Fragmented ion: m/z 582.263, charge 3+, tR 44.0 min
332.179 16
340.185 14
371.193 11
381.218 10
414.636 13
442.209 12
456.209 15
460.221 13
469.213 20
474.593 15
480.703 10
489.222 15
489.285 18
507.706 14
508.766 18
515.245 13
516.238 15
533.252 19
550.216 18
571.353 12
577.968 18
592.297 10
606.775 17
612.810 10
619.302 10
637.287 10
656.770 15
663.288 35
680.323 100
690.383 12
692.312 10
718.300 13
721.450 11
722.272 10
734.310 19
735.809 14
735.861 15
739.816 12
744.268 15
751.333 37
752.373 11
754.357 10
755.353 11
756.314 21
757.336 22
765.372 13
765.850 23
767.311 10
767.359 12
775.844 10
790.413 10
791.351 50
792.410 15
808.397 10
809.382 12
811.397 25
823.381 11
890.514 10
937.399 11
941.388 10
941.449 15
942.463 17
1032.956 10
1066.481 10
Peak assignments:
ion	m/z
y5	680.323
y6-NH3	791.351
b7	751.333
y5-NH3	663.288
y12^2+	765.850
y12-NH3^2+	757.336
b8^2+	469.213
y4	533.252
b7-NH3	734.310
b10^2+	606.775
y7-NH3^2+	489.222
y4-NH3	516.238
y4-H2O	515.245
b8	937.399
y6	808.397
b6	637.287
Top hit: DVDHLGNWQFQEEK
Estimated probability: 0.90
Other contenders: nothing close
PTMs: none; Theoretical neutral mass: 1743.7853 Da; Intensity explained: 40%; Measured neutral mass: 1743.767 Da; Stretches of unproven order: D1-V2, D3-G6, Q11-K14

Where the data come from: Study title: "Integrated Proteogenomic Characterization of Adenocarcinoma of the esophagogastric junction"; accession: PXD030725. organism=Homo sapiens. The protease here was trypsin. The instrument used was autoflex.